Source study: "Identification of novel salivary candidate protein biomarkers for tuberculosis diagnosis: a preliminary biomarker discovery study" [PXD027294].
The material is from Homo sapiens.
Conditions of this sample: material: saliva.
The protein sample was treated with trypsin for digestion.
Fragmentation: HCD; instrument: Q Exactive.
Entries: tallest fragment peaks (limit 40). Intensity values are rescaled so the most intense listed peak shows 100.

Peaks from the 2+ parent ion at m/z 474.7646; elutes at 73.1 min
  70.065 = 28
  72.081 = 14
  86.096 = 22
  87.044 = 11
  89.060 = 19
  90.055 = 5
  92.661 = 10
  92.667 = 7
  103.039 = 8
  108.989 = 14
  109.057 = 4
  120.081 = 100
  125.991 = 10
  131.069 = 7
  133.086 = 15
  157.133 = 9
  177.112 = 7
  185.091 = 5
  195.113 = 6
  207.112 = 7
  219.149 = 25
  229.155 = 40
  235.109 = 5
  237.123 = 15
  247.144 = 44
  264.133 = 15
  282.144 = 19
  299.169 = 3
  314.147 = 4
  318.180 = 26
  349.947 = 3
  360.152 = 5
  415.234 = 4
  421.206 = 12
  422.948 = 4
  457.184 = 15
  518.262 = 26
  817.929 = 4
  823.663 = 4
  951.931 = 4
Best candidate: VFAIPPSFA [very strong, 99%]
Mods: none; Chemical formula: C48H69N9O11; Precursor error: +3.2 ppm; Observed mass: 947.515 Da; Stretches of unproven order: V1-F2, P6-S7
Ion assignments: 90.055 y_1, 237.123 y_2, 421.206 y_4, 518.262 y_5, 247.144 b_2, 318.180 b_3, 219.149 a_2, 185.091 int(PS), 195.113 int(PP), 207.112 int(SF-CO), 235.109 int(SF), 264.133 int(PPS-H2O), 282.144 int(PPS), 70.065 imm. P, 72.081 imm. V, 86.096 imm. L/I, 120.081 imm. F